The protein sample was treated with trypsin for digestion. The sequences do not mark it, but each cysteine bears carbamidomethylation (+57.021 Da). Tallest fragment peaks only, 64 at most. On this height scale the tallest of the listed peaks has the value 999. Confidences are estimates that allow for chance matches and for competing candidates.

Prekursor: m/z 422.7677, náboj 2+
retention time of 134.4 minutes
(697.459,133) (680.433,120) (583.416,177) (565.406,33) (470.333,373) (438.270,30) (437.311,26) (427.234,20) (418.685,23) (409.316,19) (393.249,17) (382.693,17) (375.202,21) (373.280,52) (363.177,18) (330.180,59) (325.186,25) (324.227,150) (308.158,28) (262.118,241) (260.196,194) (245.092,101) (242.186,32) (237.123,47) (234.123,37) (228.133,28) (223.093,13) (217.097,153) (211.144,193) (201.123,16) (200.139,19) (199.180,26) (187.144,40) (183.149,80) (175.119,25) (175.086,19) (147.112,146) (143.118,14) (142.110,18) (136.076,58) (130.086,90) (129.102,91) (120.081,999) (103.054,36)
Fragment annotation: imm F = 120.081, y4 = 470.333, b2 = 262.118, y2 = 260.196, internal LP = 211.144, y5 = 583.416, internal LPL = 324.227, y1 = 147.112, y6 = 697.459, y6-NH3 = 680.433, b2-NH3 = 245.092, y1-H2O = 129.102, y1-NH3 = 130.086, internal LP-CO = 183.149, y3 = 373.280, a2 = 234.123, y2-H2O = 242.186, internal NLPL = 438.270, internal NL = 228.133, internal LPLL = 437.311, internal NLP = 325.186, b3 = 375.202, internal NL-CO = 200.139
Rank 1: FNLPLLK, probability 0.25; or FNLPILK, probability 0.25; or FNIPILK, probability 0.25; or FNIPLLK, probability 0.25
Mass alone cannot separate the I and L versions.
Measured neutral mass: 843.521 Da